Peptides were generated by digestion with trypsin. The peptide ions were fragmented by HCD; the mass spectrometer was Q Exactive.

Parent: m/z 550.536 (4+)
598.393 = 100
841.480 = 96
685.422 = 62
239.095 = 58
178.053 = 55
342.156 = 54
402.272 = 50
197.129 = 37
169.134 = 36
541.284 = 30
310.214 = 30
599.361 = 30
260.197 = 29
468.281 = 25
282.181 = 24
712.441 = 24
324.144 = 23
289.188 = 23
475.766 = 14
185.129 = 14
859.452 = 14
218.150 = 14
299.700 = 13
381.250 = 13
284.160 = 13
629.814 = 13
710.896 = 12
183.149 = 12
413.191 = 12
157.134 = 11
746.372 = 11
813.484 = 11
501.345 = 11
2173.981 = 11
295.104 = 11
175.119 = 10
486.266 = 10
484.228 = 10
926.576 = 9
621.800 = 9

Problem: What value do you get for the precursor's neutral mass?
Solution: The expression (m/z − 1.00728) × 4 evaluates to 2198.115 Da.

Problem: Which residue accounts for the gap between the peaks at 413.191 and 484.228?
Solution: The spacing comes out at 71.037. That corresponds to alanine (A), residue mass 71.037.

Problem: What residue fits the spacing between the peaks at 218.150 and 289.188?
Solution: It works out to 71.038, which fits alanine (A) (residue mass 71.037).

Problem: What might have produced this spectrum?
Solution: GFHAAGKPLAMC[+57.0215]C[+57.0215]ISPVLAAK
ID confidence: very high

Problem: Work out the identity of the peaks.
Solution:
- 218.150: y2
- 282.181: int. PLA
- 284.160: int. SPV
- 289.188: y3
- 299.700: y6^2
- 310.214: int. PVL
- 324.144: b3-H2O
- 342.156: b3
- 381.250: int. PVLA
- 402.272: y4
- 413.191: b4
- 475.766: b10^2
- 484.228: b5
- 501.345: y5
- 541.284: b11^2
- 598.393: y6
- 685.422: y7

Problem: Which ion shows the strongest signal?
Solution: It is y6 at m/z 598.393: the last 6 residues (PVLAAK), charge 1+.

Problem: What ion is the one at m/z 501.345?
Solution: Ion y5 is the peak at m/z 501.345: the last 5 residues (VLAAK), charge 1+.